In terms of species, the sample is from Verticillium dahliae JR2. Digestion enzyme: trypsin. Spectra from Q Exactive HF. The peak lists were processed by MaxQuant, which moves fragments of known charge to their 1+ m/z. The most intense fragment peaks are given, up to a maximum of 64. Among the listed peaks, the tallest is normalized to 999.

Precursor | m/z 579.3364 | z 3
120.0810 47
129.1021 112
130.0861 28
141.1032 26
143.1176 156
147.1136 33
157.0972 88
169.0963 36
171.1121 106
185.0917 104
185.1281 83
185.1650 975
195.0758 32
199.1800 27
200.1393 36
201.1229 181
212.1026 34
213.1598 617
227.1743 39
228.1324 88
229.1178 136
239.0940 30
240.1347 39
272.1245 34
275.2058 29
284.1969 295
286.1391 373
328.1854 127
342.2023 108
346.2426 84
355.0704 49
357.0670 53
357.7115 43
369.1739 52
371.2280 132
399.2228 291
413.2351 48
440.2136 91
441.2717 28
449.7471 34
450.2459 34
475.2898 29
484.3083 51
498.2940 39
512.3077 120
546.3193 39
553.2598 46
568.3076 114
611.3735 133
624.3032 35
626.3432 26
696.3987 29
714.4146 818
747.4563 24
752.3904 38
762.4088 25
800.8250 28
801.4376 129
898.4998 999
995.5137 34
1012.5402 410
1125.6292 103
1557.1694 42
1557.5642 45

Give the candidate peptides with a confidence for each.
VLAVDLLNPSPAAEAKK (99%)

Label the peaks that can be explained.
129.1021 -> y1-H2O; 130.0861 -> y1-NH3; 141.1032 -> internal PA-CO; 143.1176 -> internal AV-CO; 147.1136 -> y1; 157.0972 -> internal PS-CO; 169.0963 -> internal PA; 171.1121 -> internal AV; 185.0917 -> internal PS; 185.1281 -> internal LA; 185.1650 -> a2; 199.1800 -> internal LL-CO; 200.1393 -> internal AK; 201.1229 -> internal DL-CO; 212.1026 -> internal NP; 213.1598 -> b2; 227.1743 -> internal LL; 228.1324 -> internal LN; 229.1178 -> internal DL; 240.1347 -> internal PAA; 272.1245 -> internal AAE; 275.2058 -> y2; 284.1969 -> b3; 286.1391 -> internal AVD; 328.1854 -> internal VDL; 342.2023 -> internal DLL; 346.2426 -> y3; 357.7115 -> y7^2; 369.1739 -> internal PAAE; 399.2228 -> internal LAVD; 440.2136 -> internal PAAEA; 441.2717 -> internal VDLL; 449.7471 -> y9^2; 450.2459 -> y9^2 M+1; 475.2898 -> y4; 498.2940 -> b5; 546.3193 -> y5; 553.2598 -> internal PSPAAE; 568.3076 -> internal PAAEAK; 611.3735 -> b6; 696.3987 -> y7-H2O; 714.4146 -> y7; 801.4376 -> y8; 898.4998 -> y9; 995.5137 -> y10-NH3; 1012.5402 -> y10; 1125.6292 -> y11

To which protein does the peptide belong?
40S ribosomal protein S27 (BJF96_g3731, A0A2J8CTE9), residues 2 to 18.

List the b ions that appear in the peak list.
b2, b3, b5 and b6.

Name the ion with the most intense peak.
The annotation at m/z 898.4998 is y9, which stands for the last 9 residues (PSPAAEAKK), charge 1+.